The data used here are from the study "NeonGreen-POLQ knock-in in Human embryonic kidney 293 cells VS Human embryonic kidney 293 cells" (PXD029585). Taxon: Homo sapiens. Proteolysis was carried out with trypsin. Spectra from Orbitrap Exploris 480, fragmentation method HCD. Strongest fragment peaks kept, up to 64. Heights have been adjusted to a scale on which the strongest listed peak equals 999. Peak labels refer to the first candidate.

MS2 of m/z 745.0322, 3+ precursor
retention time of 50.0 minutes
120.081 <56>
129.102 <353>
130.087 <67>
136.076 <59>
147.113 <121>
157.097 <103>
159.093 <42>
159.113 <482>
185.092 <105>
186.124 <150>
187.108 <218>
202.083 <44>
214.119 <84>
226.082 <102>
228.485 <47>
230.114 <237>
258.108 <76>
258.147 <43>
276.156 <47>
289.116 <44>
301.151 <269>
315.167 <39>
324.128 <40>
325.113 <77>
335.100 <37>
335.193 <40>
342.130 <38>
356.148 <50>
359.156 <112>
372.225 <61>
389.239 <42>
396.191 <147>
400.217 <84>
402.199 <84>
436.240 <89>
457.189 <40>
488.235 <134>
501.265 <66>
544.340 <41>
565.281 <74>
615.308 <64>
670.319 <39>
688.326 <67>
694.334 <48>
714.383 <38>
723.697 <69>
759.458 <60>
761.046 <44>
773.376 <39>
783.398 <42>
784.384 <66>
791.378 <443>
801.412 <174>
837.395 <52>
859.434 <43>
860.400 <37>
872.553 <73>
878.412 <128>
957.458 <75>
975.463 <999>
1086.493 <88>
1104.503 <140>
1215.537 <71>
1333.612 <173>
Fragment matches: y1 +K = 147.113, y3 +ST = 335.193, y4 +T = 436.240, y5 +E = 565.281, y7 +PE = 791.378, y7 2+ = 396.191, y8 +S = 878.412, y9 +P = 975.463, y9 2+ = 488.235, y10 +E = 1104.503, y12 +TQ = 1333.612, b2 +SV = 187.108, b3 +N = 301.151, b4 +V = 400.217, b7 +SSN = 688.326, b8 +L = 801.412, y1-H2O = 129.102, y1-NH3 = 130.087, y3-H2O 2+ = 159.093, y8-H2O = 860.400, y9-H2O = 957.458, y10-H2O = 1086.493, y11-NH3 = 1215.537, b7-H2O = 670.319, b8-H2O = 783.398, b8-NH3 = 784.384, a2 = 159.113, a4 = 372.225, int(PS-CO) = 157.097, int(PS) = 185.092, int(VN-CO) = 186.124, int(SN) = 202.083, int(VN) = 214.119, int(TQ) = 230.114, int(QE) = 258.108, int(SSN) = 289.116, int(SNL) = 315.167, int(PEE) = 356.148, int(TQE) = 359.156, int(SSNL) = 402.199
Proposed sequence: SVNVSSNLVTQEPSPEETSTK, probability 0.99
Modifications: none
Chemical formula: C92H153N25O39
Theoretical neutral mass: 2232.0758 Da
Share of listed intensity explained: 82%
Bonds covered: 14 of 20
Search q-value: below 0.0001
Protein match: Zinc finger protein 184 (ZNF184, Q99676)
Organism: Homo sapiens